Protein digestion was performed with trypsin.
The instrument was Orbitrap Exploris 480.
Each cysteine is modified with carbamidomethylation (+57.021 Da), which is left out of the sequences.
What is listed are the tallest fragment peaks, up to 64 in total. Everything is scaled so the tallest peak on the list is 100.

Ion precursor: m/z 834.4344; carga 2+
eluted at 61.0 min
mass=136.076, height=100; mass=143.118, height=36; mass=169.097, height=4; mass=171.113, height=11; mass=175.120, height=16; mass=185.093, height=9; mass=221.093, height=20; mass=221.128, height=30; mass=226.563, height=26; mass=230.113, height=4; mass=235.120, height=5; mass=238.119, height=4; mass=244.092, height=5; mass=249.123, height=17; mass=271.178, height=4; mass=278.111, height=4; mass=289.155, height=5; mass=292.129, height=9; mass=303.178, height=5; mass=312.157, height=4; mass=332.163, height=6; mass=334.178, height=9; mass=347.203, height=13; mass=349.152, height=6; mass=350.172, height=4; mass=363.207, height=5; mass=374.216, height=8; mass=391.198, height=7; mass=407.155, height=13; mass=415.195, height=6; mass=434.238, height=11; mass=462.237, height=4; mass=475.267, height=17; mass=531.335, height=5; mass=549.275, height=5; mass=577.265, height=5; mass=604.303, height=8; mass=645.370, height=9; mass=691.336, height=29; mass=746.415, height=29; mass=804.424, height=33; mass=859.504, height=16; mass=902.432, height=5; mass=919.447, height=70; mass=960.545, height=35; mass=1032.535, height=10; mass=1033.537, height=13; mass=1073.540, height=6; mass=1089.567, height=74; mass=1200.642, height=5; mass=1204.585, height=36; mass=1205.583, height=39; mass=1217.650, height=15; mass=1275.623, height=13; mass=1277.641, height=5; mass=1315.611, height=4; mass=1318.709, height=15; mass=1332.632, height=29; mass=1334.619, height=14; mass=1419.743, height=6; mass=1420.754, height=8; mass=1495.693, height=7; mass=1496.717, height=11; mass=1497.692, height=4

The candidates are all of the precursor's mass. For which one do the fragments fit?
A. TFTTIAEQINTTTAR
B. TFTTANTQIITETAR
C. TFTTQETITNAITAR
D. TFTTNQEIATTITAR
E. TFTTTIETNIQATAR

Answer: C
Counting the matched b and y ions gives 8 for A, 7 for B, 12 for C, 7 for D and 7 for E.

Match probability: 99%
Peak labels: y1 at 175.120 | a2 at 221.128 | b2 at 249.123 | b3-H2O at 332.163 | y3 at 347.203 | b3 at 350.172 | y5 at 531.335 | y6 at 645.370 | y7 at 746.415 | y8 at 859.504 | y9 at 960.545 | y11-NH3 at 1200.642 | y11 at 1217.650 | y12 at 1318.709 | y13 at 1419.743 | y13 13C at 1420.754
Probable co-eluting peptide: GIYGADGIDLSETAQR [z=2] - b2 at 171.113 | y2 at 303.178 | b3 at 334.178 | y3 at 374.216 | b4 at 391.198 | b5 at 462.237 | y4 at 475.267 | b6 at 577.265 | y5 at 604.303 | y6 at 691.336 | y7 at 804.424 | y8 at 919.447 | y9 at 1032.535 | y11 at 1204.585 | y12 at 1275.623